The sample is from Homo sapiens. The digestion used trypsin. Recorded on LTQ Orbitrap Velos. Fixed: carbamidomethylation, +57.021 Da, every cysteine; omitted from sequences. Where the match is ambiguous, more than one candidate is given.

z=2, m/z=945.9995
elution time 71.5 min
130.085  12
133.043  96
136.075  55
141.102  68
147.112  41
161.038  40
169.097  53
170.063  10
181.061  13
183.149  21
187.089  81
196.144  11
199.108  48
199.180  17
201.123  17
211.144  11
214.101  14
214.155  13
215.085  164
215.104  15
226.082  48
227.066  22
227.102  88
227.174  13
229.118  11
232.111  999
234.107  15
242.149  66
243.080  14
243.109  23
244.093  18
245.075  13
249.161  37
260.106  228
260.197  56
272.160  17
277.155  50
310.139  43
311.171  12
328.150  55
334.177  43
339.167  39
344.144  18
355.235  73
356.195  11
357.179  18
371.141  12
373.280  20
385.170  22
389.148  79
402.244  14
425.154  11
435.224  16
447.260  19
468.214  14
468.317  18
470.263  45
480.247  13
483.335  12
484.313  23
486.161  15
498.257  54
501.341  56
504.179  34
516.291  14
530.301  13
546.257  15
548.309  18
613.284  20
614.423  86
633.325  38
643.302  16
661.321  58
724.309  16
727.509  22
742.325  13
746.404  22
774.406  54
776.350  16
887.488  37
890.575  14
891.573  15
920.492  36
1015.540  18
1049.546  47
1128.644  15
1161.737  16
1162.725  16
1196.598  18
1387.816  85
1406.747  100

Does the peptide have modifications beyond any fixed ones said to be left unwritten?
The answer is no.

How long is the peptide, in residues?
16 amino acid residues.

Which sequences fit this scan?
CVEDPETGLYLLQIIK
Probability correct: 99%

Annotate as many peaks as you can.
y1-NH3 (130.09); a1 (133.04); imm(Y) (136.08); y1 (147.11); PE-CO internal (199.11); LL-CO internal (199.18); VE-CO internal (201.12); LQ-CO internal (214.16); ED-H2O internal (227.07); PE internal (227.10); LL internal (227.17); VE internal (229.12); a2 (232.11); LQ internal (242.15); ED internal (245.08); LY-CO internal (249.16); b2 (260.11); y2 (260.20); TGL internal (272.16); LY internal (277.16); PET-H2O internal (310.14); PET internal (328.15); GLY internal (334.18); VED internal (344.14); LLQ internal (355.24); b3-H2O (371.14); y3 (373.28); PETG internal (385.17); b3 (389.15); TGLY internal (435.22); GLYL internal (447.26); LLQI internal (468.32); y4-NH3 (484.31); b4-H2O (486.16); PETGL internal (498.26); y4 (501.34); b4 (504.18); y5 (614.42); PETGLY internal (661.32); y6 (727.51); y7 (890.58); y7 13C (891.57); y10 (1161.74); y12 (1387.82)

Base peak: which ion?
The signal at m/z 232.111 corresponds to a2, namely the first 2 residues (CV), charge 1+, minus CO.